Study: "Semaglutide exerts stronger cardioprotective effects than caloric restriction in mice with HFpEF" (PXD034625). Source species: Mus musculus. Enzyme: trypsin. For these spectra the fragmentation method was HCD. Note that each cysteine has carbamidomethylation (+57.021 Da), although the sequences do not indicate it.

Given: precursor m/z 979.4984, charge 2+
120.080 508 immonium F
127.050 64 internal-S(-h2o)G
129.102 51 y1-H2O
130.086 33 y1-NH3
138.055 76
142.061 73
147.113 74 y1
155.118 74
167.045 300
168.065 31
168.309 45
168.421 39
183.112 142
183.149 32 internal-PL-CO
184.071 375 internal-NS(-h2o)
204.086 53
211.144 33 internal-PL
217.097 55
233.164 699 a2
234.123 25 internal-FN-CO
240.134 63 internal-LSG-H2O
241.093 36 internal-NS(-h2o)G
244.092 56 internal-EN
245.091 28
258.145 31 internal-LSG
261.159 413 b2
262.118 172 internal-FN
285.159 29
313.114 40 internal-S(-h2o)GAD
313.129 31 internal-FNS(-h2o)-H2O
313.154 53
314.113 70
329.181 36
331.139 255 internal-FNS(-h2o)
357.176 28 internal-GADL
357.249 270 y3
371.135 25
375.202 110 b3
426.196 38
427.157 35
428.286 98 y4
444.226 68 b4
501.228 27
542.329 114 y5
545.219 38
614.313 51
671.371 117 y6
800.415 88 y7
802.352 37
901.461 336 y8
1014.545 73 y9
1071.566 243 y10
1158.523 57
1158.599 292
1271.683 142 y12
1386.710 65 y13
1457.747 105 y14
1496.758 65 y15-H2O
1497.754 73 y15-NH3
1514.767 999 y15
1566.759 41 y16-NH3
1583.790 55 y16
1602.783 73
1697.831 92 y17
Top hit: IFNS(-h2o)GADLSGITEENAPLK, high
PTMs: dehydration on S4 | Explained intensity: 78% | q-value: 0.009